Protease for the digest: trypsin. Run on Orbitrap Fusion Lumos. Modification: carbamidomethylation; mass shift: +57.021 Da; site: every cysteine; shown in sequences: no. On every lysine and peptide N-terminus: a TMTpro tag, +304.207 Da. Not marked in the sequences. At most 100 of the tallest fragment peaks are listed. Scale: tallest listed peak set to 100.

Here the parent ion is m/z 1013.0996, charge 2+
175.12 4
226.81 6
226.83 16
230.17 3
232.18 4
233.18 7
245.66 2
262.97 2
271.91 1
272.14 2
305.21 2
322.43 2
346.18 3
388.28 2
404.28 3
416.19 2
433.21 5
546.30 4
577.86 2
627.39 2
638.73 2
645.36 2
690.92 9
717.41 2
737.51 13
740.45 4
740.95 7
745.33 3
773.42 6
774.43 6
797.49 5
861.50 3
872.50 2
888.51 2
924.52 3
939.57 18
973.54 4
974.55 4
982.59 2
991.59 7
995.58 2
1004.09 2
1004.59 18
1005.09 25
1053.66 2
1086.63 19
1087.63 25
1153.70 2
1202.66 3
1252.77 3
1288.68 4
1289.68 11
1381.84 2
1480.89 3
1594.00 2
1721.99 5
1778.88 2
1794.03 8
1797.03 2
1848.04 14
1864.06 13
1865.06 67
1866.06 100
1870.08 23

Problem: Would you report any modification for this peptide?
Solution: No, none to report.

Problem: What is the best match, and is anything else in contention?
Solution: KSDLTVGAVLSGNR
Confidence: near certain

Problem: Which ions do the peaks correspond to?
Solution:
- precursor-NH3^2 13C, 1005.09
- y11 13C, 1087.63
- y11, 1086.63
- precursor-NH3^2, 1004.59
- b3, 939.57
- b1, 737.51
- b8^2, 690.92
- y8, 773.42
- y4, 433.21
- y13, 1288.68
- y5, 546.30
- y1, 175.12
- y10 13C, 974.55
- b9^2, 740.45
- y10, 973.54
- b6, 1252.77
- y3, 346.18
- intact tag, 305.21
- y6, 645.36
- y4-NH3, 416.19
- b5, 1153.70
- precursor-H2O^2, 1004.09
- y9, 872.50
- y2-NH3, 272.14

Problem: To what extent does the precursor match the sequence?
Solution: Calculated m/z 1013.1010 implies an error of -1.4 ppm.

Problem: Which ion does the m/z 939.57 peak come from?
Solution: The signal at m/z 939.57 is annotated b3: the first 3 residues (KSD), charge 1+.

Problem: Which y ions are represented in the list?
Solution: y1, y3, y4, y5, y6, y8, y9, y10, y11 and y13.